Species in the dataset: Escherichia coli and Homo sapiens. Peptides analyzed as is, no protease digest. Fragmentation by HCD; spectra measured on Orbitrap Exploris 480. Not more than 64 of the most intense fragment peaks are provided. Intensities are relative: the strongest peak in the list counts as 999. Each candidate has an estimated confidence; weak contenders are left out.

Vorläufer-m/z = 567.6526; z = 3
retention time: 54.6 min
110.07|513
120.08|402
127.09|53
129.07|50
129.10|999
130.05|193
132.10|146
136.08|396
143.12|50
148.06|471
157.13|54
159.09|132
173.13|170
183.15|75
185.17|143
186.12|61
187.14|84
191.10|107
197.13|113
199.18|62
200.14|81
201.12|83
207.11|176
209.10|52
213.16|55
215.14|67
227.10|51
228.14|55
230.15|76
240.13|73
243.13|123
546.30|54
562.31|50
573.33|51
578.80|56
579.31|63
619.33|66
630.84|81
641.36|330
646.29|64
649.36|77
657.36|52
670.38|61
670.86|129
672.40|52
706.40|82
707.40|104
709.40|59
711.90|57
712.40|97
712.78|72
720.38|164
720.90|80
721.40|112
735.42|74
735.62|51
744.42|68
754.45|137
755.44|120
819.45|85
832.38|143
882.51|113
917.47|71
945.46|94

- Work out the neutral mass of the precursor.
  Applying (m/z − 1.00728) × 3 yields 1699.936 Da.

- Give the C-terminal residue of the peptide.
  E = glutamate.

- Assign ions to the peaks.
  y1 +E (148.06), y5 (619.33), y6 +T (720.38), y7 +V (819.45), b6 (641.36), b7 +L (754.45), b8 +Q (882.51), b12²⁺ (670.38), b13²⁺ +T (720.90), y1-H2O (130.05), y2-H2O (243.13), y10-H2O²⁺ (579.31), b13-H2O²⁺ (711.90), b13-NH3²⁺ (712.40), b13²⁺ iso1 (721.40)

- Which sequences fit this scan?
  KLNIGDLQVTKETIE
Chance of being right: 0.99
Close rivals: n/a

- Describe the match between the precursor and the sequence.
  Against the calculated m/z of 567.6525, the error is +0.2 ppm.

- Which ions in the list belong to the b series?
  b6, b7, b8, b12 and b13.